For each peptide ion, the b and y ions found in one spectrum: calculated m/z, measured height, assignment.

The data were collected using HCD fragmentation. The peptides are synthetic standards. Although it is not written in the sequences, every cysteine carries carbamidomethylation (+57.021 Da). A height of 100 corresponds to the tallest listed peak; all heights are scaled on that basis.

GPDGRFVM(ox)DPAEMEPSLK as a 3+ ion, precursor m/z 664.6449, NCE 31
147.113 40 y1
155.081 29 b2
260.197 9 y2
347.229 7 y3
365.188 7 b7++
444.282 100 y4
496.219 31 b9++
501.252 58 y9++
544.745 11 b10++
573.324 11 y5
580.264 10 b11++
644.785 8 b12++
704.365 36 y6
729.368 20 b7
833.402 66 y14++
833.407 66 y7
861.913 11 y15++
876.403 13 b8
904.444 42 y8
919.427 16 y16++
991.430 43 b9
1001.497 41 y9
1116.524 9 y10
1263.560 9 y11

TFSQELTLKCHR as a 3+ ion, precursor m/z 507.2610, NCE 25
175.119 1 y1
249.123 8 b2
312.178 1 y2
336.155 1 b3
357.197 1 y5++
407.721 1 y6++
464.263 2 y7++
472.209 2 y3
528.785 4 y8++
592.814 5 y9++
600.303 2 y4
636.330 100 y10++
709.864 10 y11++
713.388 2 y5
814.435 3 y6
927.519 1 y7
1056.562 1 y8

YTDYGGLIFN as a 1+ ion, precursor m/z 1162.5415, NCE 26
133.061 1 y1
265.118 4 b2
280.129 22 y2
380.145 16 b3
393.213 7 y3
506.297 3 y4
543.209 6 b4
563.319 3 y5
600.230 6 b5
620.340 5 y6
657.251 19 b6
770.336 100 b7
783.404 5 y7
883.420 46 b8
898.430 2 y8
999.478 1 y9
1030.488 12 b9

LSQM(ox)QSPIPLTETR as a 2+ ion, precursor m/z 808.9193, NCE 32
175.119 6 y1
201.123 2 b2
276.167 17 y2
329.182 8 b3
405.209 7 y3
463.769 1 y8++
476.217 9 b4
506.257 12 y4
604.276 3 b5
619.341 3 y5
644.832 1 y11++
691.308 5 b6
708.861 1 y12++
716.394 100 y6
752.377 1 y13++
788.361 2 b7
829.478 3 y7
901.445 3 b8
926.531 78 y8
998.498 1 b9
1013.563 38 y9
1111.582 1 b10
1141.621 17 y10
1288.657 5 y11
1416.715 1 y12

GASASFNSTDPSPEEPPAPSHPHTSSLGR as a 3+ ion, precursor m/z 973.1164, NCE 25
129.066 1 b2
175.119 2 y1
216.098 7 b3
232.140 2 y2
287.135 6 b4
345.224 1 y3
374.167 8 b5
427.728 3 y8++
432.257 1 y4
496.257 1 y9++
519.289 2 y5
521.235 6 b6
588.299 23 y11++
620.336 3 y6
623.818 2 y12++
635.278 4 b7
672.344 6 y13++
720.871 100 y14++
757.395 1 y7
785.392 6 y15++
823.358 2 b9
854.448 16 y8
898.440 27 y17++
938.385 20 b10
941.956 5 y18++
990.482 87 y19++
1047.996 12 y20++
1098.519 9 y21++
1122.470 3 b12
1142.035 11 y22++
1175.592 6 y11
1199.057 14 y23++
1200.030 24 b24++
1246.629 1 y12
1272.591 5 y24++
1316.107 4 y25++
1343.682 2 y13
1440.734 8 y14
1477.608 6 b15

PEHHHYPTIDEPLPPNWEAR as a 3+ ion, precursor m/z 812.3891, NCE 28
175.119 1 y1
227.103 2 b2
246.156 4 y2
364.162 2 b3
386.690 4 y6++
401.175 1 b6++
435.217 81 y7++
500.225 4 b8++
501.220 4 b4
540.285 8 y9++
556.767 6 b9++
561.278 1 y4
614.281 34 b10++
638.279 7 b5
675.321 2 y5
678.802 39 b11++
727.328 31 b12++
772.374 16 y6
783.870 34 b13++
801.343 23 b6
817.912 3 y14++
832.397 1 b14++
869.426 100 y7
982.510 7 y8
1079.563 31 y9
1112.527 3 b9
1208.606 5 y10
1227.554 3 b10
1323.633 5 y11
1356.597 11 b11
1566.734 5 b13

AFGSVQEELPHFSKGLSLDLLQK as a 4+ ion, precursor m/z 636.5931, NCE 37
147.113 38 y1
219.113 69 b2
275.171 36 y2
276.134 21 b3
363.166 5 b4
388.255 28 y3
495.952 5 y13+++
501.340 38 y4
528.303 9 y14+++
557.845 6 y10++
601.361 5 y11++
616.366 21 y5
652.026 4 y17+++
674.895 12 y12++
729.451 14 y6
743.425 26 y13++
791.951 100 y14++
816.483 32 y7
848.493 16 y15++
913.015 18 y16++
929.567 8 y8
977.536 27 y17++
986.588 37 y9
1041.565 14 y18++
1114.683 11 y10
1201.715 28 y11
1348.783 22 y12
1485.842 4 y13
1582.895 13 y14

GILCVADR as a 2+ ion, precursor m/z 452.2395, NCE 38
171.113 33 b2
175.119 45 y1
284.197 6 b3
290.146 5 y2
310.645 8 y5++
361.183 32 y3
367.187 8 y6++
460.251 66 y4
620.282 100 y5
733.366 85 y6

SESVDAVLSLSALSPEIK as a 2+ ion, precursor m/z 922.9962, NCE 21
147.113 11 y1
217.082 6 b2
260.197 9 y2
304.114 7 b3
403.182 4 b4
486.292 100 y4
518.209 8 b5
573.324 73 y5
589.246 14 b6
686.408 22 y6
688.315 25 b7
757.445 30 y7
801.399 16 b8
844.477 54 y8
888.431 11 b9
957.562 27 y9
1001.515 6 b10
1044.594 59 y10
1088.547 8 b11
1157.678 60 y11
1256.746 17 y12
1272.668 12 b13
1327.783 8 y13
1359.700 12 b14
1442.810 12 y14
1541.879 2 y15
1698.880 1 b17